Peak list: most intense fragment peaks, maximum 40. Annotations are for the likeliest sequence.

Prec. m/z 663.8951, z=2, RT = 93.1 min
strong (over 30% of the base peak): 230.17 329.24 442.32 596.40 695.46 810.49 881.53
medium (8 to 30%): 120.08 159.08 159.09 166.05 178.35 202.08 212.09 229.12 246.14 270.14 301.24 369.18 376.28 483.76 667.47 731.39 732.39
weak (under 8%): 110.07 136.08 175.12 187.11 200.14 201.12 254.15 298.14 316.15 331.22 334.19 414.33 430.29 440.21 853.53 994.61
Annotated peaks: [(246.14, "y2"), (731.39, "y7"), (329.24, "b1"), (442.32, "b2"), (596.40, "b4"), (695.46, "b5"), (810.49, "b6"), (881.53, "b7"), (994.61, "b8"), (229.12, "y2-NH3"), (316.15, "y3-NH3"), (301.24, "a1"), (414.33, "a2"), (667.47, "a5"), (853.53, "a7"), (201.12, "int. LS"), (202.08, "int. SN"), (254.15, "int. PGV"), (369.18, "int. PGVD"), (440.21, "int. PGVDA"), (230.17, "whole tag")]
Suggested sequence: [TMT6plex]-VLPGVDALSNI
Reliability: 99%
Not ruled out: n/a
Modifications: a TMT 6/10/11-plex tag on the N-terminus; Molecular formula: C57[13C]4H104N13[15N]O18; Calculated mass: 1325.7758 Da; Mass error: -0.1 ppm; Cleavages seen: 8 of 10; From protein: Phosphoglycerate kinase 1 (PGK1, P00558); Residues: 407-417; Residues whose order the peaks leave open: P3-G4, N10-I11

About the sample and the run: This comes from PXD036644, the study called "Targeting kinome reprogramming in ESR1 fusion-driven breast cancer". Organisms in this study: Homo sapiens and Mus musculus. The sample: material: patient-derived xenograft tumor; clinical group: ER-positive breast cancer; fraction: 04. The digesting enzyme was trypsin. Data were collected with HCD fragmentation on LTQ Orbitrap.